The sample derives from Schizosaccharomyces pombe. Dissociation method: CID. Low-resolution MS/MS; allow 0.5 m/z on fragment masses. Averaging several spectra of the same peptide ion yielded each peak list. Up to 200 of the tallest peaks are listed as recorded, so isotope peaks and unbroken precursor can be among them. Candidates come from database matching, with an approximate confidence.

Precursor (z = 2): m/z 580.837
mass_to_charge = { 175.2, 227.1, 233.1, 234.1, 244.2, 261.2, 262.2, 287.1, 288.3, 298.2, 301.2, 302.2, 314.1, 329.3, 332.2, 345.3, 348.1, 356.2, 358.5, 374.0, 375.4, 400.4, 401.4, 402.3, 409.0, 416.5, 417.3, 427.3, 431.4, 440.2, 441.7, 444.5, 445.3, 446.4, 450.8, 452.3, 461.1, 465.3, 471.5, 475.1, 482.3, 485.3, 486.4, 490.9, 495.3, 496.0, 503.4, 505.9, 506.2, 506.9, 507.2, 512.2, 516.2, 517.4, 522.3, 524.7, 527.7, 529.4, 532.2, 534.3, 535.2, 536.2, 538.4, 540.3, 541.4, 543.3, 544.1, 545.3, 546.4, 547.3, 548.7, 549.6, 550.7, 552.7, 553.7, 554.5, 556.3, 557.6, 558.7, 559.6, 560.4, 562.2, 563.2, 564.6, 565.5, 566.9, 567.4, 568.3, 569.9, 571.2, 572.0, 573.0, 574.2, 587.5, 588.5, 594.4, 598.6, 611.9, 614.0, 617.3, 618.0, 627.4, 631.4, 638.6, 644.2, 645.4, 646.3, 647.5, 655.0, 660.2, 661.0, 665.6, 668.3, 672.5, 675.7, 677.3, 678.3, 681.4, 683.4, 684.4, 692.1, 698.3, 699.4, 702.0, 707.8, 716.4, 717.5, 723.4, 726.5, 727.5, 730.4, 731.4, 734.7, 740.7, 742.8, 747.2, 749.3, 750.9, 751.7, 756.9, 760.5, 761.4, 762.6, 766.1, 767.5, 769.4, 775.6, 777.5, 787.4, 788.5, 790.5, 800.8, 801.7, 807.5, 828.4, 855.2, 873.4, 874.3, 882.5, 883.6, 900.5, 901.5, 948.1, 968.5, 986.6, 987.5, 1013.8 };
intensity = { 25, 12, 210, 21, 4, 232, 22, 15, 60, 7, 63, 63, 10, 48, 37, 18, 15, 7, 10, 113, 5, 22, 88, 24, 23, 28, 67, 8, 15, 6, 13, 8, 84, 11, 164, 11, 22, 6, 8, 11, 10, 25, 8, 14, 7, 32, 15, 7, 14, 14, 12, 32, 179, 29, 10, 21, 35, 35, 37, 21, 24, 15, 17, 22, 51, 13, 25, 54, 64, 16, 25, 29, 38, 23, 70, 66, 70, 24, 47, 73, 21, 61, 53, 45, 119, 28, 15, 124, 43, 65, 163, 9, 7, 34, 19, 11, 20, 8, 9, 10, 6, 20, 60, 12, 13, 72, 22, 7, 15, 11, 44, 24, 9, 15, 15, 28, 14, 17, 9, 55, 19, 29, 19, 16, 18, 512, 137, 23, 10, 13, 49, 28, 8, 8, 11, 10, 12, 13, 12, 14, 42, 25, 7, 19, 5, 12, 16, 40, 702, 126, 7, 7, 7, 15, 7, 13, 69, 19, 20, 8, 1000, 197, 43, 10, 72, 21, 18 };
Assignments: 175.2 y1, 233.1 a2, 261.2 b2, 288.3 y2, 401.4 y3, 402.3 y3 iso1, 417.3 a4, 445.3 b4, 446.4 b4 iso1, 450.8 y8^2+, 516.2 y4, 556.3 b5-18, 572.0 precursor-18^2+, 645.4 b6, 646.3 b6 iso1, 716.4 y6, 717.5 y6 iso1, 760.5 b7, 761.4 b7 iso1, 787.4 y7, 788.5 y7 iso1, 873.4 b8, 874.3 b8 iso1, 882.5 y8-18, 883.6 y8-18 iso1, 900.5 y8, 901.5 y8 iso1, 986.6 b9, 987.5 b9 iso1
First choice: FLLAEADILR
Reliability: 0.99
PTMs: none; Formula: C54H89N13O15; Monoisotopic mass: 1159.6601 Da; Intensity explained: 57%; Cleavages seen: 7 of 9; Residues the ladder does not order: F1-L2, E5-A6